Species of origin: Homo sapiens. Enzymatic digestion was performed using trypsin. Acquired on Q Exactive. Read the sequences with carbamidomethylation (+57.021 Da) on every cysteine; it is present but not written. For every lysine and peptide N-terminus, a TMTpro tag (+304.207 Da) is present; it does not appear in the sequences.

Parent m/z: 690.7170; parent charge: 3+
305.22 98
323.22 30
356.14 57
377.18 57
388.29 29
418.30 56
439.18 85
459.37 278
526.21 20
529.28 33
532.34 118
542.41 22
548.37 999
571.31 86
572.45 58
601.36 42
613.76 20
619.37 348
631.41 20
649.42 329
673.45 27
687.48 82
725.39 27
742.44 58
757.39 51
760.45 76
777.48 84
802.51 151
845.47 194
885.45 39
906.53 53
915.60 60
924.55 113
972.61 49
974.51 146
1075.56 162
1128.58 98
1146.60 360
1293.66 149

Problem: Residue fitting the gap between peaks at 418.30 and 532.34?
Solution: The observed gap, 114.04, agrees with the residue mass of asparagine (N), 114.04.

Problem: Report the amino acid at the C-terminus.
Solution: Lysine [K].

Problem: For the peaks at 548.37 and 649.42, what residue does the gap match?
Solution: Gap 101.05: threonine (T), residue mass 101.05.

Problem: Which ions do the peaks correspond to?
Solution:
* 548.37 = y2
* 1146.60 = b8
* 619.37 = b3
* 649.42 = y3
* 845.47 = b5
* 1075.56 = b7
* 1293.66 = b9
* 974.51 = b6
* 532.34 = b2
* 924.55 = y5
* 1128.58 = b8-H2O
* 305.22 = whole tag
* 777.48 = y4
* 760.45 = y4-NH3
* 377.18 = internal FQT
* 418.30 = b1
* 906.53 = y5-H2O
* 601.36 = b3-H2O
* 631.41 = y3-H2O

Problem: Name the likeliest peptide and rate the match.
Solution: LNSPEETAFQTPK (prob. 99%)